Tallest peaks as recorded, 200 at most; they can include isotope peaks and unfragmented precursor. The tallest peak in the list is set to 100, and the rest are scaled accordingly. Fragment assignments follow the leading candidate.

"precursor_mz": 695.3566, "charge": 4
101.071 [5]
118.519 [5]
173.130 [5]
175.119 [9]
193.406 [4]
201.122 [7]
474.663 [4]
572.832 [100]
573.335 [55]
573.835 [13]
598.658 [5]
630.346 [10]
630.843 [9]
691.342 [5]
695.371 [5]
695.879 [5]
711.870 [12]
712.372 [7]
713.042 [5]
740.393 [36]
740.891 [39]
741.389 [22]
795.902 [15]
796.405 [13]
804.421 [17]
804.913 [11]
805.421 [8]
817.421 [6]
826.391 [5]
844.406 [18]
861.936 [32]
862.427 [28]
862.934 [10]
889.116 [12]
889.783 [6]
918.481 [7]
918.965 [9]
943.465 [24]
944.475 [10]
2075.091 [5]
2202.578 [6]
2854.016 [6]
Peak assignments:
175.119 → y1 +R
572.832 → y10 2+
630.346 → y11 2+ +D
711.870 → y12 2+ +Y
740.393 → y13 2+ +G
804.421 → y14 2+ +Q
861.936 → y15 2+ +D
918.481 → y16 2+ +I
889.116 → y24 3+
201.122 → b2 +LS
844.406 → b8
943.465 → b9 +V
795.902 → y14-NH3 2+
826.391 → b8-H2O
173.130 → a2
101.071 → imm(Q)
573.335 → y10 2+ isotope
573.835 → y10 2+ 2nd isotope
630.843 → y11 2+ isotope
712.372 → y12 2+ isotope
740.891 → y13 2+ isotope
741.389 → y13 2+ 2nd isotope
796.405 → y14-NH3 2+ isotope
944.475 → b9 isotope
Putative IDs: {"LSEDAKEAVIDQGYDPSYGARPLKR": 0.90}
Modified residues: none | Molecular formula: C121H192N34O41 | Intensity explained: 78% | Backbone bonds with an ion: 11 of 24 | Taxon: Eubacterium maltosivorans | Observed mass: 2777.397 Da

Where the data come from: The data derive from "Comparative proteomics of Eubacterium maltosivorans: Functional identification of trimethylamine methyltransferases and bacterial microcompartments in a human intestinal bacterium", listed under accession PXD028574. The sample was taken from Eubacterium maltosivorans. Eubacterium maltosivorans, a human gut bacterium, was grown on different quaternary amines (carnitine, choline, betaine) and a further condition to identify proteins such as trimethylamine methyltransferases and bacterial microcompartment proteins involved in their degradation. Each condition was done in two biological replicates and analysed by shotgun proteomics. The sample: material: cells; medium: basal medium with 2.5 g/L peptone and 2.5 g/L yeast extract; time: late exponential phase. Protease: trypsin. How were the spectra acquired? On Orbitrap Exploris 480, using HCD.